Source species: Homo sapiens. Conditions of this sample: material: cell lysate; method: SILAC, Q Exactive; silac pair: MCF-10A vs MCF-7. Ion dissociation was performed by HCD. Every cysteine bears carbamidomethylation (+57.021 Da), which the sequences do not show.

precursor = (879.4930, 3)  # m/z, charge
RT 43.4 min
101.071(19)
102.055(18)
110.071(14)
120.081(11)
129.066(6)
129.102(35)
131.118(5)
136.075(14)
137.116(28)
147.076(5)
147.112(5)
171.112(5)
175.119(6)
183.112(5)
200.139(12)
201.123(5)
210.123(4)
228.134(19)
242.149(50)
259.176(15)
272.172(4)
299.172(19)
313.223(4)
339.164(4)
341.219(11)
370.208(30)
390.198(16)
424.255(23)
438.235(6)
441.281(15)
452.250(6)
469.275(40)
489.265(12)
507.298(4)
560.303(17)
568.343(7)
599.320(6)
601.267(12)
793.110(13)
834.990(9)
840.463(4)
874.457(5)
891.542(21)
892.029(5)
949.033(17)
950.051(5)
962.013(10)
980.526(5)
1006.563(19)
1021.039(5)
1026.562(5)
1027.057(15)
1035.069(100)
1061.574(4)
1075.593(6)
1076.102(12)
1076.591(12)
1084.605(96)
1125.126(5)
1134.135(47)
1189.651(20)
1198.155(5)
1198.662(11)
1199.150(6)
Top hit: AGIQVVGDDLTVTNPKRIAKAVNEK
Certainty: very high
Calculated mass: 2635.4657 Da; Precursor error: -3.2 ppm; Intensity explained: 69%; Bonds covered: 11 of 24; From protein: Alpha-enolase (ENO1, P06733); Organism: Homo sapiens; Neutral mass: 2635.457 Da; Order taken from the database: A1-G2, D8-L10, T11-K20, N23-E24
Fragment assignments:
* 101.071 = a2
* 102.055 = imm E
* 129.066 = b2
* 129.102 = y1-H2O
* 147.112 = y1
* 171.112 = internal GI
* 183.112 = internal TV-H2O
* 200.139 = internal AK
* 201.123 = internal TV
* 228.134 = internal QV
* 242.149 = b3
* 299.172 = internal GIQ
* 313.223 = internal IAK
* 341.219 = internal IQV
* 370.208 = b4
* 390.198 = y3
* 441.281 = a5
* 452.250 = b5-NH3
* 469.275 = b5
* 489.265 = y4
* 560.303 = y5
* 568.343 = b6
* 834.990 = y15^2
* 1006.563 = y18^2
* 1026.562 = y19-NH3^2
* 1035.069 = y19^2
* 1075.593 = y20-H2O^2
* 1076.102 = y20-H2O^2 iso1
* 1084.605 = y20^2
* 1125.126 = y21-H2O^2
* 1134.135 = y21^2
* 1189.651 = y22-NH3^2